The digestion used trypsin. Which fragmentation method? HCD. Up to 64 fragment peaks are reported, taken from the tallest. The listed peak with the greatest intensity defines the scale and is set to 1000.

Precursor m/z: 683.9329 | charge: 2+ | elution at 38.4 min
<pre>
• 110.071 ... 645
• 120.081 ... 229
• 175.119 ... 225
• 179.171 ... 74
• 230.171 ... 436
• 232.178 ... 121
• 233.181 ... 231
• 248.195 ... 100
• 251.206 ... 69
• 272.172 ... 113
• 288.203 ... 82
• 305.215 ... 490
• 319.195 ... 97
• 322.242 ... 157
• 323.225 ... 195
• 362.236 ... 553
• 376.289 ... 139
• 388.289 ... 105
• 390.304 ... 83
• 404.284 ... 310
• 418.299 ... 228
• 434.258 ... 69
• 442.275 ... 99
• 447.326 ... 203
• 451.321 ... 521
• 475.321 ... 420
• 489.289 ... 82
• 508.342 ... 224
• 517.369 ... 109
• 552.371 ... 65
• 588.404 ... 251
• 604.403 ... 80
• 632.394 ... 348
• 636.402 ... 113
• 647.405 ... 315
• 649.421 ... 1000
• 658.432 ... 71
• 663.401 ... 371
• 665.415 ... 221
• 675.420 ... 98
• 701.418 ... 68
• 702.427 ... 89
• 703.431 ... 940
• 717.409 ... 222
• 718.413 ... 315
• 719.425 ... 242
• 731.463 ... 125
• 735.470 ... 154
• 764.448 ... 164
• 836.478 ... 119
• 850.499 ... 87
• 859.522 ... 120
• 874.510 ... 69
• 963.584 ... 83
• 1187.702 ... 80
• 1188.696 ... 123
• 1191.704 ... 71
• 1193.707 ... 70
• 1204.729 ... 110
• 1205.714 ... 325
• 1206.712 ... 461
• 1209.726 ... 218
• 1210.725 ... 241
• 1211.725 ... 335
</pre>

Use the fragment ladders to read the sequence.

Precursor at m/z 683.9329 and 2+, hence neutral mass 1365.851 Da.

Here is the y series, read from the C-terminus and starting from water plus a proton (19.018):
y1 451.321: +432.303 = K(+304.21)
y2 508.342: +57.021 = G
y3 636.402: +128.060 = Q
y4 735.470: +99.068 = V
y5 850.499: +115.029 = D
y6 963.584: +113.085 = L/I
Going from the last y ion to the whole peptide (MH+): 403.27 = V with the terminal +304.21

In the b series, reading runs from the N-terminus and begins at a proton (1.007):
b1 404.284: +403.277 = V with the terminal +304.21
b2 517.369: +113.085 = L/I
b3 632.394: +115.025 = D
b4 731.463: +99.069 = V
b5 859.522: +128.059 = Q
From the last b ion up to MH+ less water: 489.33 = a gap consistent with G + K(+304.21)

Record: peptide [TMTpro]-VIDVQGK[TMTpro], matched; mass 1365.848 Da, calculated. The mass differences alone cannot distinguish L from I.

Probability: 0.99
Peak identities:
mz,ion
305.215,whole tag
376.289,a(1)
404.284,b(1)
451.321,y(1)
508.342,y(2)
517.369,b(2)
604.403,a(3)
632.394,b(3)
636.402,y(3)
675.420,parent-NH3^2
731.463,b(4)
735.470,y(4)
850.499,y(5)
859.522,b(5)
963.584,y(6)